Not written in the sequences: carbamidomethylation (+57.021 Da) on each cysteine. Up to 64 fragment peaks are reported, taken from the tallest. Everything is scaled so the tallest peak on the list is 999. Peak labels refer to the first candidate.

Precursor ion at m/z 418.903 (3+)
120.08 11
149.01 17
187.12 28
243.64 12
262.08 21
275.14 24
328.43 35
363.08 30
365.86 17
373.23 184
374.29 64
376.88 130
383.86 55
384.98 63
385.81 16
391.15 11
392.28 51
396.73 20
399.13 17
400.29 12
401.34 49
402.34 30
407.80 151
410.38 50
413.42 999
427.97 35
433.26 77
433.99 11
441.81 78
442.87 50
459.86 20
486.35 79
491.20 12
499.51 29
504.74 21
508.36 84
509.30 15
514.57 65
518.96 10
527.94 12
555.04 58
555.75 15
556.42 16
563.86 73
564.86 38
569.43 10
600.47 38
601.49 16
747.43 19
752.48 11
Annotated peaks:
373.23 y3
187.12 y3^2+
486.35 y4
600.47 y5
499.51 y8^2+
563.86 y9^2+
508.36 b4
328.43 b5^2+
441.81 b7^2+
509.30 b4 isotope
601.49 y5 isotope
Putative IDs: {"KELHFNLPTR": 0.99}
Modified residues: none
Calculated mass: 1253.6881 Da
Intensity explained: 22%
Bond coverage: 6 of 9
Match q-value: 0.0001
Precursor neutral mass: 1253.687 Da
Order taken from the database: L3-H4, P8-R10

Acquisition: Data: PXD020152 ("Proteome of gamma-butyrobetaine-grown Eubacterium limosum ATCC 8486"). Derived from Eubacterium limosum. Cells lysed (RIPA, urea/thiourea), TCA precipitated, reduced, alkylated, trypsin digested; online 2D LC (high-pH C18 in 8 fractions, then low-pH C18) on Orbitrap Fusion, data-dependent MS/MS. Experimental condition: strain: ATCC 8486; genome: CP019962.1; material: cells; treatment: gamma-butyrobetaine as growth substrate; dose: 50 mM; medium: defined anaerobic low salt medium. The protease used was trypsin. Note that the instrument was Orbitrap Fusion. Fragment m/z values are accurate only to about 0.5.